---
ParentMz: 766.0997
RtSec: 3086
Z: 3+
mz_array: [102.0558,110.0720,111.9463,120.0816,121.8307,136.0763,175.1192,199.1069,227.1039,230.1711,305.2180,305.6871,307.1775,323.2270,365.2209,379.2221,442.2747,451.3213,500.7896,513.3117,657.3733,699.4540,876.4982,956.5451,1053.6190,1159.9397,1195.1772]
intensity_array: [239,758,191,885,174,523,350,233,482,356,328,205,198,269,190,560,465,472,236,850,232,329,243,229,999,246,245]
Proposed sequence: [TMTpro]-HAPFFPELPAADQVALLR - fairly high
Modifications: a TMTpro tag on the N-terminus
Matched intensity: 66%
Bond coverage: 8 of 17
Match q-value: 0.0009
Neutral mass: 2295.277 Da
Residues whose order the peaks leave open: F5-L8, A10-D12, Q13-L17
Fragment matches: 102.0558: E immonium, 110.0720: H immonium, 120.0816: F immonium, 175.1192: y1, 199.1069: internal PE-CO, 227.1039: internal PE, 305.2180: cleaved tag, 305.6871: b3++, 379.2221: b4++, 442.2747: b1, 513.3117: b2, 699.4540: y6, 956.5451: y9, 1053.6190: y10

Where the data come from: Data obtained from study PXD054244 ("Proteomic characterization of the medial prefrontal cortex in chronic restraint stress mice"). Sample: Mus musculus. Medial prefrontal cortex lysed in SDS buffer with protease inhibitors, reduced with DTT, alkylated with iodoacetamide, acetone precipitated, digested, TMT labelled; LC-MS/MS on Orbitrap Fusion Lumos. Conditions of this sample: material: medial prefrontal cortex. Digest: trypsin. Run on Orbitrap Fusion Lumos.